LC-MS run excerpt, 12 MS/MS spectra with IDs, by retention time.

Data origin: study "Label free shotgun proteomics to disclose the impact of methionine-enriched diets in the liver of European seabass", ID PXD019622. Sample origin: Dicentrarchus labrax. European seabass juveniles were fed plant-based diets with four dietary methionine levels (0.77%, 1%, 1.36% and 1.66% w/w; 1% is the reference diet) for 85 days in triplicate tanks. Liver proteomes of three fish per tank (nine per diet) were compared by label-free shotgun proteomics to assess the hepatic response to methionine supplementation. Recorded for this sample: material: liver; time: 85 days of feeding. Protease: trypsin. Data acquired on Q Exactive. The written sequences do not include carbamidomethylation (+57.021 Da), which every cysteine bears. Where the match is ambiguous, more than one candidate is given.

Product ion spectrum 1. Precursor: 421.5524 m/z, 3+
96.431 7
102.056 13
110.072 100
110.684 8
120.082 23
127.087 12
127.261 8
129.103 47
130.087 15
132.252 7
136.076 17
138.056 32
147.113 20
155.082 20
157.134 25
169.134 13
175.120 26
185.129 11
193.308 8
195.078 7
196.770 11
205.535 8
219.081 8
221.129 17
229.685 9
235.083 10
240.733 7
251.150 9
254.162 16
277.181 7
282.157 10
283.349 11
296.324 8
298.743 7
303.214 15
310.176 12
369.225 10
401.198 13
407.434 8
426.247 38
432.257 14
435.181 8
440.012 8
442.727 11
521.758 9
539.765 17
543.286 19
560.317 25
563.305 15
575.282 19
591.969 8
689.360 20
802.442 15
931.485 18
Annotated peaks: 129.10 is y(1)-H2O | 157.13 is a(2) | 560.32 is y(4) | 689.36 is y(5) | 147.11 is y(1) | 575.28 is y(9)(2+) | 543.29 is y(4)-NH3 | 931.49 is y(7) | 539.77 is y(8)(2+) | 802.44 is y(6) | 130.09 is y(1)-NH3 | 303.21 is y(2) | 432.26 is y(3) | 102.06 is imm(E) | 185.13 is b(2)
What it could be:
1. LAM[Oxidation]ELEQERK, 0.99
Modifications: oxidation on M3
Mass error: +1.4 ppm
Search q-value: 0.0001

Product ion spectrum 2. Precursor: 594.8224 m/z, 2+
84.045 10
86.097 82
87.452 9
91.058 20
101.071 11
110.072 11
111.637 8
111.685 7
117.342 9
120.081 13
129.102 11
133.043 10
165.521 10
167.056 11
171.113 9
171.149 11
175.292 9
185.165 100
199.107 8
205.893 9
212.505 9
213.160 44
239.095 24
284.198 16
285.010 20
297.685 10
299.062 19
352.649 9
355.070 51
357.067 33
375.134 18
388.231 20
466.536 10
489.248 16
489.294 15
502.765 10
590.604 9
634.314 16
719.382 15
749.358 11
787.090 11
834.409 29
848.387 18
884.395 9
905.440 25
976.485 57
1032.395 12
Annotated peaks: 185.17 is a(2) | 86.10 is imm(L/I) | 976.49 is y(8) | 213.16 is b(2) | 834.41 is y(6) | 905.44 is y(7) | 284.20 is b(3) | 719.38 is y(5) | 489.29 is y(3) | 129.10 is y(1)-H2O | 84.05 is imm(E-H2O) | 171.11 is internal VA
What it could be:
1. LVAADTEWRK, 0.99
Modifications: none
Mass error: +0.3 ppm
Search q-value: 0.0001

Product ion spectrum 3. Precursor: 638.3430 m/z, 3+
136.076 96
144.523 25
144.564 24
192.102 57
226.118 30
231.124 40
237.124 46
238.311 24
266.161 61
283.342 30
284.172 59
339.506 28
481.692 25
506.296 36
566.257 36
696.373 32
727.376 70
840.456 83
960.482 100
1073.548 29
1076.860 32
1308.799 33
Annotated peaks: 960.48 is b(8) | 136.08 is imm(Y) | 840.46 is y(7) | 727.38 is y(6) | 266.16 is y(2)-H2O | 284.17 is y(2) | 237.12 is a(2) | 506.30 is b(4) | 1073.55 is b(9)
What it could be:
1. YTLKPNDQILAEDKHK, 0.90
Modifications: none
Mass error: +0.9 ppm
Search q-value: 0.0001

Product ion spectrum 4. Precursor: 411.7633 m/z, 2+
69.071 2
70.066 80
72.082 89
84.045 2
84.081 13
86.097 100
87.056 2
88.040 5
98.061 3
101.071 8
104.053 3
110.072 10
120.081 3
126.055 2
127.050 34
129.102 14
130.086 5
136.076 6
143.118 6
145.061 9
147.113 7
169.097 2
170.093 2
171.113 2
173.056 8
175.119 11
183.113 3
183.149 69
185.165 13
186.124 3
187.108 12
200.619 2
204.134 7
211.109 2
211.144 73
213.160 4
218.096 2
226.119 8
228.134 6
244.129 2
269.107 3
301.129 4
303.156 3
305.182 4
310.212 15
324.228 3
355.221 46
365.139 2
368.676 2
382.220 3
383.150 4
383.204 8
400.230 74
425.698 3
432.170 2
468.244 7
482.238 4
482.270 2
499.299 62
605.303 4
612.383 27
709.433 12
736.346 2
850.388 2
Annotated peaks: 86.10 is imm(L/I) | 72.08 is imm(V) | 70.07 is imm(P) | 400.23 is y(3) | 211.14 is b(2) | 183.15 is a(2) | 499.30 is y(4) | 355.22 is y(6)(2+) | 612.38 is y(5) | 310.21 is internal PIV | 185.17 is internal IV-CO | 709.43 is y(6) | 175.12 is y(1) | 226.12 is internal PQ | 383.20 is y(3)-NH3 | 101.07 is imm(Q) | 213.16 is internal IV | 382.22 is y(3)-H2O | 324.23 is b(3) | 84.05 is imm(Q-NH3) | 482.27 is y(4)-NH3
What it could be:
1. IPIVPQR, 0.98
Modifications: none
Mass error: -0.3 ppm
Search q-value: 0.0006

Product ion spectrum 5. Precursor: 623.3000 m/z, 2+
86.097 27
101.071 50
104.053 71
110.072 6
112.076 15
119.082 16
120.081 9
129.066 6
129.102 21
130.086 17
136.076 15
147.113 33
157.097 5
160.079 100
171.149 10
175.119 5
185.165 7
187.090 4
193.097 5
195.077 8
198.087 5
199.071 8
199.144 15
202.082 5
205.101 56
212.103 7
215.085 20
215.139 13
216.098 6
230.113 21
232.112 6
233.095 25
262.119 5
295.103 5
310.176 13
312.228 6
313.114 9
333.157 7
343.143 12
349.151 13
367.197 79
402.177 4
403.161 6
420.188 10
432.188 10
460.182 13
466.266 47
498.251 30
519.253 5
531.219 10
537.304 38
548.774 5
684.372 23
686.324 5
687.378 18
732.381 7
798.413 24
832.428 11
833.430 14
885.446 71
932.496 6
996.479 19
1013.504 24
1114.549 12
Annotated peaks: 367.20 is y(3) | 885.45 is y(8) | 104.05 is imm(M) | 205.10 is a(2) | 101.07 is imm(Q) | 466.27 is y(4) | 537.30 is y(5) | 147.11 is y(1) | 498.25 is y(9)-H2O(2+) | 233.10 is b(2) | 1013.50 is y(9) | 798.41 is y(7) | 684.37 is y(6) | 129.10 is y(1)-H2O | 230.11 is internal TQ | 215.09 is b(2)-H2O | 996.48 is y(9)-NH3 | 130.09 is y(1)-NH3 | 136.08 is imm(Y) | 310.18 is y(2) | 349.15 is internal SNF | 1114.55 is y(10) | 343.14 is b(3)-H2O | 420.19 is internal SNFA | 120.08 is imm(F) | 212.10 is internal TQ-H2O | 333.16 is a(3) | 216.10 is internal QS | 202.08 is internal SN | 262.12 is internal NF | 548.77 is y(10)-H2O(2+) | 198.09 is internal QS-H2O | 157.10 is internal VG
What it could be:
1. MTQSNFAVGYK, 0.99
Modifications: none
Mass error: -0.4 ppm
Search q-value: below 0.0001

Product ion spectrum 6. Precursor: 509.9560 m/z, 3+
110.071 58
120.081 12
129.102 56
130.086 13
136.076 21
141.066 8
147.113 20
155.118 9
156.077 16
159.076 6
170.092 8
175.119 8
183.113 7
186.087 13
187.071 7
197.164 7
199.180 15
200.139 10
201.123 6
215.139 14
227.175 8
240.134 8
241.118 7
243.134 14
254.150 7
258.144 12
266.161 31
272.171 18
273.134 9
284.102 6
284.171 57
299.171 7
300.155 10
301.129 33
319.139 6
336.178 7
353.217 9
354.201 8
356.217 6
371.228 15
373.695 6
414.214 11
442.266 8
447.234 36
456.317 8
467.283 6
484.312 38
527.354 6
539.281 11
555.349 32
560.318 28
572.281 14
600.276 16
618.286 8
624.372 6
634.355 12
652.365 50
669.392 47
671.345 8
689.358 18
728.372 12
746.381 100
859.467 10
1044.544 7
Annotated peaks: 746.38 is y(6) | 110.07 is imm(H) | 284.17 is y(2) | 129.10 is y(1)-H2O | 652.37 is b(6)-NH3 | 669.39 is b(6) | 484.31 is b(4) | 447.23 is y(3) | 301.13 is internal YH | 555.35 is b(5) | 266.16 is y(2)-H2O | 560.32 is y(4) | 136.08 is imm(Y) | 147.11 is y(1) | 689.36 is y(5) | 199.18 is internal LI-CO | 371.23 is b(3) | 243.13 is internal EL | 215.14 is internal EL-CO | 130.09 is y(1)-NH3 | 186.09 is internal AN | 258.14 is b(2) | 728.37 is y(6)-H2O | 414.21 is internal IYH | 859.47 is y(7) | 300.16 is internal LGE | 353.22 is b(3)-H2O | 273.13 is internal YH-CO | 354.20 is b(3)-NH3 | 671.35 is y(5)-H2O | 456.32 is a(4) | 240.13 is b(2)-H2O | 227.18 is internal LI | 187.07 is internal GE | 299.17 is internal IAN | 241.12 is b(2)-NH3 | 336.18 is y(5)-H2O(2+) | 1044.54 is y(9) | 527.35 is a(5) | 467.28 is b(4)-NH3 | 159.08 is internal GE-CO | 356.22 is internal ELI | 373.70 is y(6)(2+)
What it could be:
1. KELIANLGEIYHK, 0.99
Modifications: none
Mass error: +0.3 ppm
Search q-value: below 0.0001

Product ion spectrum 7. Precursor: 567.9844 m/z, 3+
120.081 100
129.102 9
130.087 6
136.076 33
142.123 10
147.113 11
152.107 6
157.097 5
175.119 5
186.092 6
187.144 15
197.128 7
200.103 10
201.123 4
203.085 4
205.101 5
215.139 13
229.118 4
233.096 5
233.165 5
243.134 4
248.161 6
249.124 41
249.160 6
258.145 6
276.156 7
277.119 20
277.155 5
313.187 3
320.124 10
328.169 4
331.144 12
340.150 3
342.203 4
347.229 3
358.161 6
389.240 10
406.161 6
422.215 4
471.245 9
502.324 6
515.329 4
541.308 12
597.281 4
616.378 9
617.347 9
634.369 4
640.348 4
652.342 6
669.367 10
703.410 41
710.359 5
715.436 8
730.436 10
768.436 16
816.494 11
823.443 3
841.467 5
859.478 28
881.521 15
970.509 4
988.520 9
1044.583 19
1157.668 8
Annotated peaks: 136.08 is imm(Y) | 1044.58 is y(9) | 768.44 is y(7) | 187.14 is a(2) | 881.52 is y(8) | 215.14 is b(2) | 541.31 is y(5) | 331.14 is internal MAQ | 147.11 is y(1) | 669.37 is y(6) | 129.10 is y(1)-H2O | 1157.67 is y(10) | 197.13 is b(2)-H2O | 130.09 is y(1)-NH3 | 652.34 is y(6)-NH3 | 248.16 is y(2) | 422.22 is internal VQGH | 640.35 is b(6)-H2O | 328.17 is b(3)-H2O | 313.19 is internal AQL | 347.23 is y(3)
What it could be:
1. LTMAQLYLVQGHVTK, 0.99
Modifications: none
Mass error: +1.8 ppm
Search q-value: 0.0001

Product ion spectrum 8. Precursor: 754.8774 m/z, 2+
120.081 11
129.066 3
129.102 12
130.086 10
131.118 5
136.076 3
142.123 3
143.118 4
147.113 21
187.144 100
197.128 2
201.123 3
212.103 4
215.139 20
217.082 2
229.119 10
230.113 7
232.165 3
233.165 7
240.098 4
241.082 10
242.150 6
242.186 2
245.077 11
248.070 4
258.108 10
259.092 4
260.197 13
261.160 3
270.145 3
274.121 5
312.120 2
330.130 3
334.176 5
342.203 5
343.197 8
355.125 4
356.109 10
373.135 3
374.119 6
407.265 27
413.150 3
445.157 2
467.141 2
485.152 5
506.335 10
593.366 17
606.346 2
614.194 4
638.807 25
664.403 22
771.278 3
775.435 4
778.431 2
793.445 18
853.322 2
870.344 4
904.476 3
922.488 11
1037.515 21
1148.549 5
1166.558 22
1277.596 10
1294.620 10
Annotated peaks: 187.14 is a(2) | 407.27 is y(3) | 638.81 is y(11)-H2O(2+) | 664.40 is y(6) | 1166.56 is y(10) | 1037.52 is y(9) | 147.11 is y(1) | 215.14 is b(2) | 793.45 is y(7) | 593.37 is y(5) | 260.20 is y(2) | 129.10 is y(1)-H2O | 120.08 is imm(F) | 922.49 is y(8) | 245.08 is internal ED | 1277.60 is y(11)-NH3 | 241.08 is internal EE-H2O | 258.11 is internal QE | 506.34 is y(4) | 356.11 is internal EDE-H2O | 130.09 is y(1)-NH3 | 1294.62 is y(11) | 343.20 is b(3) | 230.11 is internal QE-CO | 233.17 is internal FL-CO | 242.15 is internal LQ | 374.12 is internal EDE | 334.18 is internal SVF | 1148.55 is y(10)-H2O | 355.13 is internal QED-H2O | 240.10 is internal QE-H2O | 259.09 is internal EE | 775.44 is y(7)-H2O | 330.13 is internal EEA | 373.14 is internal QED | 904.48 is y(8)-H2O | 261.16 is internal FL | 445.16 is internal DEEA | 242.19 is y(2)-H2O | 217.08 is internal ED-CO | 197.13 is b(2)-H2O | 312.12 is internal EEA-H2O
What it could be:
1. TLQEDEEASVFLK, 0.99
Modifications: none
Mass error: -0.2 ppm
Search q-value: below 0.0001

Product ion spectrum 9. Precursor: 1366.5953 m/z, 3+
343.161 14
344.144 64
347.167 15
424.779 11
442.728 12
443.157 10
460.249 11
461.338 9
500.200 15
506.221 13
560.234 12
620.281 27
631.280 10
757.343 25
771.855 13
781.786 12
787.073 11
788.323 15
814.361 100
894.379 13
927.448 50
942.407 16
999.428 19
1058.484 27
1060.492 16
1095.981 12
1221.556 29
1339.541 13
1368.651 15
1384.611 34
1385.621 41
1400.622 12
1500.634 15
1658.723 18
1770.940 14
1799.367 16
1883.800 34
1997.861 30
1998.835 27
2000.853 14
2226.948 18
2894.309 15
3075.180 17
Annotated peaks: 814.36 is y(7) | 344.14 is b(3) | 927.45 is y(8) | 1385.62 is y(11) isotope | 1384.61 is y(11) | 1883.80 is y(16) | 1997.86 is y(17) | 1221.56 is y(10) | 1058.48 is y(9) | 620.28 is y(5) | 757.34 is y(6) | 999.43 is y(17)(2+) | 942.41 is y(16)(2+) | 347.17 is y(3) | 500.20 is internal PESAD | 343.16 is internal NID | 506.22 is internal YNID | 560.23 is b(5)-H2O | 460.25 is y(4)
What it could be:
1. VEDFSSGSGGSNSATVYNIDINPESADYYMIGHCIDGR, 0.90
Modifications: only the fixed ones
Mass error: -1.2 ppm
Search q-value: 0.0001

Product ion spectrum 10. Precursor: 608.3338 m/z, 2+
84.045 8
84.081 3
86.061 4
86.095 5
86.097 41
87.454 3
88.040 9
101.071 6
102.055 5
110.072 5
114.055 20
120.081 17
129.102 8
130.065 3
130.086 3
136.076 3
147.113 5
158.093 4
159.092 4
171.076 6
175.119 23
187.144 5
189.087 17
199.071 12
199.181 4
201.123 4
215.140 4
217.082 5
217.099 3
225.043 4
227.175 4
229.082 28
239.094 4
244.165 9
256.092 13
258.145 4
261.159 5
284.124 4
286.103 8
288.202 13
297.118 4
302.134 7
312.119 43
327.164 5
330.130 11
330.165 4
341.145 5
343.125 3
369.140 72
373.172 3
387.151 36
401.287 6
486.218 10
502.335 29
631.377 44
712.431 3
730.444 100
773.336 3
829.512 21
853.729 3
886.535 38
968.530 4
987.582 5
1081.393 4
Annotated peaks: 730.44 is y(6) | 369.14 is b(4)-H2O | 631.38 is y(5) | 312.12 is b(3)-H2O | 86.10 is imm(L/I) | 886.54 is y(8) | 387.15 is b(4) | 502.34 is y(4) | 229.08 is b(2) | 175.12 is y(1) | 829.51 is y(7) | 114.06 is b(1) | 189.09 is internal DT-CO | 288.20 is y(2) | 199.07 is internal DT-H2O | 330.13 is b(3) | 486.22 is b(5) | 88.04 is imm(D) | 84.05 is imm(E-H2O) | 302.13 is a(3) | 401.29 is y(3) | 187.14 is internal TL-CO | 102.06 is imm(E) | 987.58 is y(9) | 217.08 is internal DT | 330.17 is internal VET | 199.18 is internal LL-CO | 86.06 is a(1) | 158.09 is y(1)-NH3 | 215.14 is internal TL | 258.15 is internal TGV | 227.18 is internal LL | 712.43 is y(6)-H2O | 373.17 is internal DTGV
What it could be:
1. [Acetyl]-ADTGVVETLLR, 0.99
Modifications: acetylation on the N-terminus
Mass error: +2.0 ppm
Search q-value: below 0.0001

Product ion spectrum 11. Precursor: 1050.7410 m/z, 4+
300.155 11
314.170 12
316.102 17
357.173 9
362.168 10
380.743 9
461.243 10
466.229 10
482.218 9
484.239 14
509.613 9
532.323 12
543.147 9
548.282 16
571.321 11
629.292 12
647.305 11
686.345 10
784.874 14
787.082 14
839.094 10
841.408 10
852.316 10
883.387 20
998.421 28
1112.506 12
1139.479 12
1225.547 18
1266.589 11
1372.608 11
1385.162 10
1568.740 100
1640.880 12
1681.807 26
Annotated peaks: 1568.74 is y(13) | 998.42 is y(8) | 1681.81 is y(14) | 883.39 is y(7) | 1225.55 is y(10) | 548.28 is y(4) | 784.87 is y(13)(2+) | 484.24 is b(5)-H2O | 314.17 is b(3) | 1139.48 is b(11) | 647.31 is b(6)-H2O | 1372.61 is y(11) | 571.32 is internal PVFNI | 686.35 is internal PVFNID | 362.17 is internal DVF | 841.41 is y(14)(2+) | 357.17 is internal LDQ
What it could be:
1. EALSTYGSDSQMTSLLDQMDVFVLPVFNIDGYDYTHK, 0.90
Modifications: none
Mass error: -1.0 ppm
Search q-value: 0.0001

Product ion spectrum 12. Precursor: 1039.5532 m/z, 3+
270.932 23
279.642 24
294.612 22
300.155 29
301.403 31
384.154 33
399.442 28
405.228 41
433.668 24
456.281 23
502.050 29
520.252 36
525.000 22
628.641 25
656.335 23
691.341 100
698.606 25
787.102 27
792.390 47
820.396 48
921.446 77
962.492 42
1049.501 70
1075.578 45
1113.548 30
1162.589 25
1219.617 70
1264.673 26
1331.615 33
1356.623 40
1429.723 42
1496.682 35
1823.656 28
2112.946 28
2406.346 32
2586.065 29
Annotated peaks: 921.45 is y(8) | 1219.62 is y(11) | 1049.50 is y(9) | 820.40 is y(7) | 1429.72 is b(14) | 405.23 is y(3) | 520.25 is y(4) | 1331.62 is y(12)-NH3 | 1113.55 is b(11)-NH3 | 300.16 is internal LEG | 1162.59 is y(10) | 456.28 is b(5) | 656.34 is b(7)-H2O
What it could be:
1. IAGITSMLQQSLEGLLIEGLQTSNVDMVR, 0.90
Modifications: none
Mass error: +3.9 ppm
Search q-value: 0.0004